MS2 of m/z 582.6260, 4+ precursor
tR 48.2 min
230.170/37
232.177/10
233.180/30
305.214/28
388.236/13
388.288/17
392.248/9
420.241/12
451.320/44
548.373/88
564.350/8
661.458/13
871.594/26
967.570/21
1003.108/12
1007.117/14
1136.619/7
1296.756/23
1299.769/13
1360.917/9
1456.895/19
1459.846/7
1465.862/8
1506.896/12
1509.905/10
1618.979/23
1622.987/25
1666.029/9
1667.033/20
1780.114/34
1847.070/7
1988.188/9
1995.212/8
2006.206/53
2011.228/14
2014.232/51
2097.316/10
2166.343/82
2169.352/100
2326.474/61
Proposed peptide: [+304.2071]-DK[+304.2071]DGK[+304.2071]PLLPK[+304.2071]
Match probability: 0.99
Mods: a TMTpro tag on the N-terminus, a TMTpro tag on K2, a TMTpro tag on K5 and a TMTpro tag on K10 | Share of listed intensity explained: 32% | Backbone bonds with an ion: 6 of 9 | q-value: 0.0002 | Protein match: Calpastatin (Cast, P27321) | Location: 493-502 | Organism: Rattus norvegicus | Neutral mass: 2326.475 Da | Order not shown by the fragments: K2-D3, G4-K5, P6-L7
Explained peaks: 305.214 is whole tag, 392.248 is a1, 420.241 is b1, 451.320 is y1, 548.373 is y2, 661.458 is y3, 871.594 is y5, 967.570 is b3, 1360.917 is y7, 1456.895 is b5, 1667.033 is b7, 1780.114 is b8

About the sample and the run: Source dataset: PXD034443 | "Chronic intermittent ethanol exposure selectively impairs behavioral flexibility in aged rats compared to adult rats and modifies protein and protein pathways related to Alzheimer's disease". Sample organism: Rattus norvegicus. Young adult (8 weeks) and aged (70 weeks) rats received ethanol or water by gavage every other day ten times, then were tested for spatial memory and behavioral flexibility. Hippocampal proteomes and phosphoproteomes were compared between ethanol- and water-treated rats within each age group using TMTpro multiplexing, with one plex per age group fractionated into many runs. The enzyme used for digestion was trypsin. Instrument | Q Exactive HF.